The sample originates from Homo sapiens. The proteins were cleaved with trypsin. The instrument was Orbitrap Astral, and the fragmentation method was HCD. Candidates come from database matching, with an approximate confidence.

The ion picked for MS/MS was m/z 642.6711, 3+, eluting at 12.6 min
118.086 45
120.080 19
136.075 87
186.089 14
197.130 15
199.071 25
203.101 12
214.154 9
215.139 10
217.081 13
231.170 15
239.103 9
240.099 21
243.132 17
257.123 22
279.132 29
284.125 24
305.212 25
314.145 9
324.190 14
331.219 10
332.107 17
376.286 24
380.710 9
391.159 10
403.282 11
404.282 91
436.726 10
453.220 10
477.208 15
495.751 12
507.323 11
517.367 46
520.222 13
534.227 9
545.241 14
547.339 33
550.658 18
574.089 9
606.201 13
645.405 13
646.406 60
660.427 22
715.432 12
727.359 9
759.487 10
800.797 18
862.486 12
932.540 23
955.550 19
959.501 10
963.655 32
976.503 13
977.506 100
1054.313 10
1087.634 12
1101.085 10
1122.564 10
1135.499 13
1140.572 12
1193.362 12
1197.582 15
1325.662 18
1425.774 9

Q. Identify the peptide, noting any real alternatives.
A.
- (+304.21)-VIESEDYGQQLEIV - 99%

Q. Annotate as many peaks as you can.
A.
y1: 118.086
y2: 231.170
b1: 404.282
b2: 517.367
b3: 646.406
b5: 862.486
b6: 977.506
b7: 1140.572
b8: 1197.582
b9: 1325.662
b4-18: 715.432
b6-18: 959.501
b7-18: 1122.564
a1: 376.286
ES-18 internal: 199.071
IE-28 internal: 215.139
ES internal: 217.081
IE internal: 243.132
QQ internal: 257.123
GQQ internal: 314.145
SED internal: 332.107
YGQQ internal: 477.208
imm(Y): 136.075
cleaved tag: 305.212

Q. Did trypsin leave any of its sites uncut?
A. No, none.